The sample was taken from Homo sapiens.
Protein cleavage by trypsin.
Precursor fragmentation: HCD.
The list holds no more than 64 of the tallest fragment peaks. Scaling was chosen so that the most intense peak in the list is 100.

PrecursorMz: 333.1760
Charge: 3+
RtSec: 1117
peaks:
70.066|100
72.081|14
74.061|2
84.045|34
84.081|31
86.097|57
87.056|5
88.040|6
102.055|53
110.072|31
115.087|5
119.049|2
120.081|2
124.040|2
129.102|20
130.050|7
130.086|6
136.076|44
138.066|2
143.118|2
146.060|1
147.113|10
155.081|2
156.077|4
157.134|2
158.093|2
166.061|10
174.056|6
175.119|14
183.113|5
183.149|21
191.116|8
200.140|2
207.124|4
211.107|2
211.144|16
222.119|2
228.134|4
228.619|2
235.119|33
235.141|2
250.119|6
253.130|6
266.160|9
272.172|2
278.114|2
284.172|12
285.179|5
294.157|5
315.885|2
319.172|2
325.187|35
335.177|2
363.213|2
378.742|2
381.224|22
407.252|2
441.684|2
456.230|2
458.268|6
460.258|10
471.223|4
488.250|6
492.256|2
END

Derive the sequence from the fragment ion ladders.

Precursor (3+) at m/z 333.1760: neutral mass 996.506 Da.

Take water plus a proton (19.018) as the start and read the y series from the C-terminus:
y1 147.113: +128.095 = K
y2 284.172: +137.059 = H
y3 381.224: +97.052 = P
From the final y ion to the whole peptide (MH+): 616.29 = a gap of unknown composition

Stepping through the b ions from the N-terminus, beginning from a proton (1.007):
b2 211.144: +210.137 = maybe L/I + P; order not shown
b3 325.187: +114.043 = N
b4 488.250: +163.063 = Y

Across the two ladders, b 488.250 to the complement of y 381.224: 129.05 = E

Result: <210.137>NYEPHK, incomplete where a mass is shown.

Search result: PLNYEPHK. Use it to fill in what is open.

- PL: calculated 210.137, observed 210.137
Calculated mass 996.503 Da; observed 996.506 Da.

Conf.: 0.98
Labelled peaks: {"70.07": "imm. P", "74.06": "y1++", "84.05": "imm. E-H2O", "84.08": "imm. K-NH3", "86.10": "imm. L/I", "87.06": "imm. N", "102.06": "imm. E", "110.07": "imm. H", "129.10": "y1-H2O", "130.09": "y1-NH3", "136.08": "imm. Y", "147.11": "y1", "183.15": "a2", "191.12": "y3++", "200.14": "LN-CO internal", "207.12": "PH-CO internal", "211.14": "b2", "228.13": "LN internal", "235.12": "PH internal", "250.12": "NY-CO internal", "266.16": "y2-H2O", "278.11": "NY internal", "284.17": "y2", "325.19": "b3", "363.21": "y3-H2O", "381.22": "y3", "460.26": "a4", "471.22": "b4-NH3", "488.25": "b4", "492.26": "y4-H2O"}